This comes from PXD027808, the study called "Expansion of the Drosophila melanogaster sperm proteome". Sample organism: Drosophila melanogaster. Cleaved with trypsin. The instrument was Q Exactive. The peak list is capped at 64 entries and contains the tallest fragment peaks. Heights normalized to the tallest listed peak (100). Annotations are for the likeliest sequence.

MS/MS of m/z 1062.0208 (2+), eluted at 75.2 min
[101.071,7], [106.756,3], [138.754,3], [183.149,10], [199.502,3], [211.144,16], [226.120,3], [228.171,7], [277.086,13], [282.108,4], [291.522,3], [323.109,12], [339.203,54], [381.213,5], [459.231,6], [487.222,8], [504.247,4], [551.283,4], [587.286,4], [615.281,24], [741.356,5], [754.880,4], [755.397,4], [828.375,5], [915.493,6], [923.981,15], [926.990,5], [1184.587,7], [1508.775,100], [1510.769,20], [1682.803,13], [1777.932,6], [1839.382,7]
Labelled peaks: y14 at 1508.775, PLQ internal at 339.203, b5 at 615.281, PL internal at 211.144, y17^2 at 923.981, b2 at 277.086, PL-CO internal at 183.149, b4 at 487.222, y11 at 1184.587, imm(Q) at 101.071, y17-NH3^2 at 915.493, y7 at 741.356, y3 at 381.213, y14^2 at 754.880, a5 at 587.286, b5-CH4SO at 551.283, QP internal at 226.120
Proposed peptide: M[Oxidation]EPLQPQVQTLTSMAAYAK [0.90]
Modifications: oxidation on M1
Chemical formula: C92H151N23O30S2
Calculated monoisotopic mass: 2122.0439 Da
Precursor mass error: -7.9 ppm
Explained intensity: 73%
Bond coverage: 6 of 18
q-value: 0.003
Protein match: Dynein heavy chain at 62B (Dhc62B, Q7KVA7)
Position in protein: 356-374
Organism: Drosophila melanogaster
Measured neutral mass: 2122.027 Da
Order not fixed by the main ion series: M1-E2, P3-L4, P6-V8, Q9-T12, S13-A16, Y17-K19